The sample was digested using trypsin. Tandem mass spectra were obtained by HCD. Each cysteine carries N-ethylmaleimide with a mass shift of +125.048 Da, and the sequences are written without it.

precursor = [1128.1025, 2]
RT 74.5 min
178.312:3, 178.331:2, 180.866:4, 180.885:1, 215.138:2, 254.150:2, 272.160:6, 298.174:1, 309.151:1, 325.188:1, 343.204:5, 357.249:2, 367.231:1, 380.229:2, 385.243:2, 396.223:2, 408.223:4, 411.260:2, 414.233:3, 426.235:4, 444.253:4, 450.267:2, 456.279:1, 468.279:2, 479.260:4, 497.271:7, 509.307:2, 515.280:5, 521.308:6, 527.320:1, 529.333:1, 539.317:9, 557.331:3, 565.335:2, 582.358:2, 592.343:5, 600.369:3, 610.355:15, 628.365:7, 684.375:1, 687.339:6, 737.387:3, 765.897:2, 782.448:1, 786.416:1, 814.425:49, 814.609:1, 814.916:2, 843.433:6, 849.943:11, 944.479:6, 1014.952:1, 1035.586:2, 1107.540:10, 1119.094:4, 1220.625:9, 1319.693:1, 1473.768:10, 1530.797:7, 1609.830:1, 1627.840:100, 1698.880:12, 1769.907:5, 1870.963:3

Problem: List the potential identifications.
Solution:
#1 TLGLTAAPGPGVLYTGVGGETPAR [99%]

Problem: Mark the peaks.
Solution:
343.204: y3
444.253: y4
687.339: y7
786.416: y8
843.433: y9
944.479: y10
1107.540: y11
1220.625: y12
1319.693: y13
1473.768: y15
737.387: y15(2+)
1530.797: y16
765.897: y16(2+)
1627.840: y17
814.425: y17(2+)
1698.880: y18
849.943: y18(2+)
1769.907: y19
1870.963: y20
215.138: b2
272.160: b3
385.243: b4
557.331: b6
628.365: b7
782.448: b9
1035.586: b12
1609.830: y17-H2O
254.150: b3-H2O
367.231: b4-H2O
468.279: b5-H2O
539.317: b6-H2O
610.355: b7-H2O
357.249: a4
529.333: a6
600.369: a7
1119.094: precursor-H2O(2+)
408.223: internal-PGPGV
521.308: internal-PGPGVL

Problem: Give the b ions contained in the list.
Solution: b2, b3, b4, b6, b7, b9 and b12.

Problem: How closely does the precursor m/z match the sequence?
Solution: Using the theoretical m/z of 1128.1051, one obtains an error of -2.3 ppm.

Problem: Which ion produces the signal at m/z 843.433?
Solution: The peak at m/z 843.433 is the ion y9, which here means the last 9 residues (GVGGETPAR), charge 1+.